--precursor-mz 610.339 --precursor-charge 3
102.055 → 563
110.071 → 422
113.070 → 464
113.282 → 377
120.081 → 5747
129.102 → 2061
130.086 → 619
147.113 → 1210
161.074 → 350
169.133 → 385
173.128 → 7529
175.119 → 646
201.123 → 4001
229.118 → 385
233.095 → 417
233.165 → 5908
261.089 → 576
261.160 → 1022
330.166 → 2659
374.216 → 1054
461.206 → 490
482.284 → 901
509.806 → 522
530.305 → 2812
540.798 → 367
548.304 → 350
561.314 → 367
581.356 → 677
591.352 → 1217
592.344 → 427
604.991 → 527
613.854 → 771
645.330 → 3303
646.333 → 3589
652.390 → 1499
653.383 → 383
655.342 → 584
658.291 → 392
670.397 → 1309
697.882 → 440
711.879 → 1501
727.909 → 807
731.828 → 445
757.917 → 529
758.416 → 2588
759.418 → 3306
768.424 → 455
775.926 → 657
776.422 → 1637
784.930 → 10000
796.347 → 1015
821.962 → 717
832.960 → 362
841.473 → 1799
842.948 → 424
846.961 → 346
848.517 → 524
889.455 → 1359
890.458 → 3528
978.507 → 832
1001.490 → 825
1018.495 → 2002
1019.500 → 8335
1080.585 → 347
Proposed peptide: FINDLHDRVKPSFLK
Probability correct: 0.99
Elemental formula: C85H133N23O22 | Intensity explained: 35% | Bond coverage: 8 of 14 | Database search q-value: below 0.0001 | Protein match: oligopeptidase A (Amuc_2167, B2UPU6) | Position in protein: 298-312 | Species: Akkermansia muciniphila | Measured neutral mass: 1827.995 Da | Order taken from the database: H6-K10, P11-S12, F13-L14
Annotation:
110.071  immonium H
120.081  immonium F
129.102  y1-H2O
130.086  y1-NH3
147.113  y1
233.165  a2
261.160  b2
561.314  y14³⁺
591.352  y5
613.854  y10²⁺
670.397  y11²⁺
711.879  b12²⁺
727.909  y12²⁺
775.926  y13-H2O²⁺
784.930  y13²⁺
841.473  y14²⁺
Further peaks fit a co-eluting peptide: TVEMLDGVQAR, charge 2, m/z 609.81; its peaks: y1 175.119, b2 201.123, b3 330.166, y3 374.216, b4 461.206, y5 530.305, y6 645.330, y7 758.416, y8 889.455, y9 1018.495

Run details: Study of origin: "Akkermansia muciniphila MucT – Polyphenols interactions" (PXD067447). Species of origin: Akkermansia muciniphila ATCC BAA-835. Recorded for this sample: strain: MucT (ATCC BAA-835); material: cells; medium: basal medium; treatment: vehicle control; time: 21 h. Protein digestion was performed with trypsin. Spectra were recorded on Orbitrap Exploris 480 using HCD fragmentation.